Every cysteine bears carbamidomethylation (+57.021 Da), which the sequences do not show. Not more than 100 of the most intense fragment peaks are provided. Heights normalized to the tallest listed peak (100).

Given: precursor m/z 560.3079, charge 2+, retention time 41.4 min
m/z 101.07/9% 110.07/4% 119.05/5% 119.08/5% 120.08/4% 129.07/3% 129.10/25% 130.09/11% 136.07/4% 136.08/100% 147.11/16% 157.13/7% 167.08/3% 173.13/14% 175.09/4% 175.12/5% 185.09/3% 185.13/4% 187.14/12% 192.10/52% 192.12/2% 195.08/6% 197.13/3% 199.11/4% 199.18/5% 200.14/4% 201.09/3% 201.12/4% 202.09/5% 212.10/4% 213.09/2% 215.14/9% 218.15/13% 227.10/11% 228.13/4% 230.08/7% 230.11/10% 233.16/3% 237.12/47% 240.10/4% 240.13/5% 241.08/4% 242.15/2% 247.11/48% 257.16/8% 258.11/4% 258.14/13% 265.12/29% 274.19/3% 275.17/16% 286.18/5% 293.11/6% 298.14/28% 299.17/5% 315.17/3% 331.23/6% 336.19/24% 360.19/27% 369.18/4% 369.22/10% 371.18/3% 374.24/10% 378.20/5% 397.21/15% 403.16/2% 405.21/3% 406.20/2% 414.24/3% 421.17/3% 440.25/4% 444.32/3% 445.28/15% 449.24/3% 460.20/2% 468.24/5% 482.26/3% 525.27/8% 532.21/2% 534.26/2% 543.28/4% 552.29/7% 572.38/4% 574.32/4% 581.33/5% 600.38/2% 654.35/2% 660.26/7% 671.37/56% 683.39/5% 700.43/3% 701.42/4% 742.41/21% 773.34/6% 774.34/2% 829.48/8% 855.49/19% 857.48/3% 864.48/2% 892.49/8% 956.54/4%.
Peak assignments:
101.07  imm(Q)
129.10  y1-H2O
130.09  y1-NH3
136.08  imm(Y)
147.11  y1
157.13  int(LA-CO)
185.13  int(LA)
187.14  int(TL-CO)
197.13  int(TL-H2O)
199.11  int(PE-CO)
200.14  int(VQ-CO)
201.09  int(EA)
215.14  int(TL)
227.10  int(PE)
228.13  int(VQ)
237.12  a2
247.11  b2-H2O
257.16  y2-H2O
258.14  y2-NH3
265.12  b2
275.17  y2
286.18  int(TLA)
298.14  int(APE)
299.17  int(AVQ)
336.19  y6^2
360.19  b3-H2O
369.18  int(APEA)
374.24  y3
378.20  b3
397.21  int(PEAV)
445.28  y4
449.24  b4
525.27  int(PEAVQ)
574.32  y5
654.35  y6-NH3
671.37  y6
742.41  y7
855.49  y8
956.54  y9
Best candidate: YTLAPEAVQK
Estimated confidence: 99%
Mods: none
Chemical formula: C51H82N12O16
Theoretical neutral mass: 1118.5972 Da
Matched intensity: 66%
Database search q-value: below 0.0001
Precursor neutral mass: 1118.601 Da
Order not shown by the fragments: none

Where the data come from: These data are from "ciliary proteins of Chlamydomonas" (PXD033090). The sample derives from Chlamydomonas reinhardtii. The protease used was trypsin. Which instrument and fragmentation? Q Exactive HF and HCD.